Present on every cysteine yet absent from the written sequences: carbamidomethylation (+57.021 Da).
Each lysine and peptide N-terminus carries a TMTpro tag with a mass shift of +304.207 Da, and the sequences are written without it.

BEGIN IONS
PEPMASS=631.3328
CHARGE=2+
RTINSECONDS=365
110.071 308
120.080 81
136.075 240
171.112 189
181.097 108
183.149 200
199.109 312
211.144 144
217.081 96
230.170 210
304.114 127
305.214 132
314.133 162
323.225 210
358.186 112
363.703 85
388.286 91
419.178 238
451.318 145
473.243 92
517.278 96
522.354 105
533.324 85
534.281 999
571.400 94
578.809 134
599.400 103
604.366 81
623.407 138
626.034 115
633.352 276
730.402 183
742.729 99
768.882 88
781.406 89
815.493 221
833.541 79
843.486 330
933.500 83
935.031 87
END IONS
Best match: NDVPLPTDS 0.95
PTMs: only the fixed ones; Calculated monoisotopic mass: 1260.6522 Da; Precursor error: -0.9 ppm; Matched intensity: 39%; Bonds covered: 4 of 8; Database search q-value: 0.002; Organism: Homo sapiens; Neutral mass: 1260.651 Da; Peptide ends: one end was not made by the enzyme; Stretches of unproven order: N1-D2, P6-S9
Ion assignments:
- 304.114: y(3)-H2O
- 305.214: whole tag
- 314.133: int. PTD
- 419.178: y(4)
- 534.281: b(2)
- 633.352: b(3)
- 730.402: b(4)
- 815.493: a(5)
- 843.486: b(5)

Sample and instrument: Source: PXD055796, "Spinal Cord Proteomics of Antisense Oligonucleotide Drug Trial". The sample comes from Homo sapiens. Conditions of this sample: run type: fraction series; material: spinal cord tissue; extract: high-pH reversed-phase peptide fraction; fraction: 43. The digestion used trypsin. Peptides were fragmented with HCD and the spectra were recorded on Orbitrap Astral.